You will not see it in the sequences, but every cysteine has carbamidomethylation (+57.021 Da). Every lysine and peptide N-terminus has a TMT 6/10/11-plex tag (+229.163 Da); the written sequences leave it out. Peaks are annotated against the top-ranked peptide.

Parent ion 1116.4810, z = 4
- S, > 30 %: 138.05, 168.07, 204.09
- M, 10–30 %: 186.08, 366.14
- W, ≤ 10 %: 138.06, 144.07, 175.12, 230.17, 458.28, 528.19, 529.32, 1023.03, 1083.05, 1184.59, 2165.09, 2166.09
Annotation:
175.12 → y1
458.28 → b2
529.32 → b3
138.05 → ox HexNAc fragment
144.07 → ox HexNAc fragment
168.07 → ox HexNAc-2H2O
186.08 → ox HexNAc-H2O
204.09 → ox HexNAc
366.14 → ox HexHexNAc
528.19 → ox Hex2HexNAc
1083.05 → Y1^2
1184.59 → Y2^2
2165.09 → Y1
230.17 → tag ion
2166.09 → Y1 isotope
Top candidate: LDAPTNLQFVNETDR, glycosylated (about 2499 Da of glycan, composition uncertain), taking the precursor as the M+2 isotope peak
Estimated confidence: high
Neutral mass: 4461.895 Da

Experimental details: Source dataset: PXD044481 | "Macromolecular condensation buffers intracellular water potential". The sample was taken from Mus musculus. Conditions of this sample: material: primary lung fibroblasts; tmt channels: control, hypoosmotic, hyperosmotic, low temperature, high temperature (duplicates) mixed in one run. The proteins were cleaved with trypsin. Instrument: Q Exactive; fragmentation: HCD.